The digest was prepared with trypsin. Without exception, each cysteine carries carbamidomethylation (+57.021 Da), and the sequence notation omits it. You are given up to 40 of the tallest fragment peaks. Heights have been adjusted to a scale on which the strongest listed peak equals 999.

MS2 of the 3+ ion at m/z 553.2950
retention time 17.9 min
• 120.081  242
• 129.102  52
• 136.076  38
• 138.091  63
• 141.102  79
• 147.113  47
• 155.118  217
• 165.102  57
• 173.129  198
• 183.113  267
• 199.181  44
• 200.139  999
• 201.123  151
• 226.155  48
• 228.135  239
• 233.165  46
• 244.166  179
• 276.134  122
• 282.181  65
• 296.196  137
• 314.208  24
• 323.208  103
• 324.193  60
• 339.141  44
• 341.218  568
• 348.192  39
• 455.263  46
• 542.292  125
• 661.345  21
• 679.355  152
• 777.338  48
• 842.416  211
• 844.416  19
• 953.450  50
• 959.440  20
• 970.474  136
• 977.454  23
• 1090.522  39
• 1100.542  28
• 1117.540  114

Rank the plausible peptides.
NLLSLFQYHSNPPK [99%]

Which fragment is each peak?
200.139 a2; 341.218 b3; 183.113 internal LS-H2O; 120.081 imm F; 228.135 b2; 842.416 y7; 173.129 internal LS-CO; 244.166 y2; 679.355 y6; 201.123 internal LS; 296.196 internal LLS-H2O; 970.474 y8; 542.292 y5; 276.134 internal FQ; 1117.540 y9; 323.208 b3-H2O; 324.193 b3-NH3; 129.102 y1-H2O; 953.450 y8-NH3; 226.155 y2-H2O; 147.113 y1; 455.263 y4; 339.141 internal HSN; 348.192 internal SLF; 136.076 imm Y; 314.208 internal LLS; 661.345 y6-H2O

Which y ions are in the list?
y1, y2, y4, y5, y6, y7, y8 and y9.

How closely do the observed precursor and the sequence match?
The computed m/z is 553.2947; the error is therefore +0.5 ppm.

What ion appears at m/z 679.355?
Ion y6 is the peak at m/z 679.355: the last 6 residues (HSNPPK), charge 1+.

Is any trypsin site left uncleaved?
No.